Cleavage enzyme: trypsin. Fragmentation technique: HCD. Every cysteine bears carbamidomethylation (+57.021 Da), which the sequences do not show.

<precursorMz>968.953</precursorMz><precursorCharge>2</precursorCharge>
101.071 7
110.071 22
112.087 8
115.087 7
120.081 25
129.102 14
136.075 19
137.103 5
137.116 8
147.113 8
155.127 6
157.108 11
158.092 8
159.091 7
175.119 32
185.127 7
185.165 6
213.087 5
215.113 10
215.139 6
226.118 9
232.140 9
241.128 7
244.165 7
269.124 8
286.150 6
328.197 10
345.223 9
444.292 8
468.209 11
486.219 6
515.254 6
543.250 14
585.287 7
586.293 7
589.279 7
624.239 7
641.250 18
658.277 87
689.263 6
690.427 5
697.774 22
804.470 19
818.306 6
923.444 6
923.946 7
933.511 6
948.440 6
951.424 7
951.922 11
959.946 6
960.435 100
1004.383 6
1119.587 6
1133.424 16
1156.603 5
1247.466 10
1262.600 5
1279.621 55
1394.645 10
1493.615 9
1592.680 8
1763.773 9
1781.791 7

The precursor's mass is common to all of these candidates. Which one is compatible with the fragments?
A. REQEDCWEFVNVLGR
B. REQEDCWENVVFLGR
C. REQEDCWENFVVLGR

Result: C, REQEDCWENFVVLGR. Matching the b and y ions to the spectrum gives 17 for A, 18 for B and 21 for C.

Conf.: 99%
Peak annotations: precursor-NH3++ 960.44, b(5)+ 658.28, y(10)+ 1279.62, y(1)+ 175.12, F immonium 120.08, b(10)++ 697.77, y(7)+ 804.47, b(5)-NH3+ 641.25, b(8)+ 1133.42, b(4)+ 543.25, y(1)-H2O+ 157.11, y(2)-NH3+ 215.11, b(9)+ 1247.47, y(11)+ 1394.65, y(3)-NH3+ 328.20, y(2)+ 232.14, b(11)+ 1493.62, y(3)+ 345.22, y(14)-NH3+ 1763.77, y(4)+ 444.29, b(2)-NH3+ 269.12, b(12)+ 1592.68, R-NH3 immonium 112.09, y(1)-NH3+ 158.09, b(9)++ 624.24, Q immonium 101.07, W immonium 159.09, y(9)+ 1119.59, b(2)+ 286.15, a(4)+ 515.25, y(8)+ 933.51, b(10)-NH3++ 689.26, precursor-H2O++ 959.95, b(6)+ 818.31, b(7)+ 1004.38, y(6)+ 690.43, y(10)-NH3+ 1262.60